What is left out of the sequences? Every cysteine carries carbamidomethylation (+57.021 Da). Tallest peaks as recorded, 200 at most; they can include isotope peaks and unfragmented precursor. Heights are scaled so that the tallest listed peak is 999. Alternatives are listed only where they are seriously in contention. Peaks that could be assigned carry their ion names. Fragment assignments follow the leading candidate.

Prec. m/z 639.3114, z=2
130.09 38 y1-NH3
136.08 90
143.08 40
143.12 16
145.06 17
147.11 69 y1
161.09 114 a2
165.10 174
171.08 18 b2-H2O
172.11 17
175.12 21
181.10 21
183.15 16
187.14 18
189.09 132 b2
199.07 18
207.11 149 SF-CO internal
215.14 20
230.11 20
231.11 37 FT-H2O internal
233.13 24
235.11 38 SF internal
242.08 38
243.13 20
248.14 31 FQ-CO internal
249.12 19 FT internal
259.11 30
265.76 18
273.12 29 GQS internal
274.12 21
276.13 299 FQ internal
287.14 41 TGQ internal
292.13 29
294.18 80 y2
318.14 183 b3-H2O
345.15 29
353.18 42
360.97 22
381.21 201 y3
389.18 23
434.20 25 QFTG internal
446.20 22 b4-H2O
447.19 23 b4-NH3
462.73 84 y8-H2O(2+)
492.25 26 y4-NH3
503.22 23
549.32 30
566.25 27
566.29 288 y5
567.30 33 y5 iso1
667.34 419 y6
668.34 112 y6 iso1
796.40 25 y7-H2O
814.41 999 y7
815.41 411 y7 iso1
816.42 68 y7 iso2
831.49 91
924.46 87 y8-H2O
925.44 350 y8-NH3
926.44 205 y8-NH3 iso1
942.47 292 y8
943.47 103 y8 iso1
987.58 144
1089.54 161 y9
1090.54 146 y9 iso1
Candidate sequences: {"TSFQFTGQSFK": "99%"}
Mods: none | Elemental formula: C59H84N14O18 | Bond coverage: 8 of 10 | From protein: Titin (Ttn, A2ASS6) | Organism: Mus musculus | Order taken from the database: T1-S2, G7-Q8

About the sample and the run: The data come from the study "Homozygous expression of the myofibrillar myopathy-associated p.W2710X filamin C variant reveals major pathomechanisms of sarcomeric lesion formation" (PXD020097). Sample from Mus musculus. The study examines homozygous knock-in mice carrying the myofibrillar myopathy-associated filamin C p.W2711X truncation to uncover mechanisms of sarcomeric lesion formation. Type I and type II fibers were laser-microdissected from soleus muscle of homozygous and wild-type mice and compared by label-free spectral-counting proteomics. Sample details: material: soleus muscle fiber sarcoplasm, laser-microdissected; extract: tryptic digest. Peptides were generated by digestion with trypsin. The data come from Q Exactive.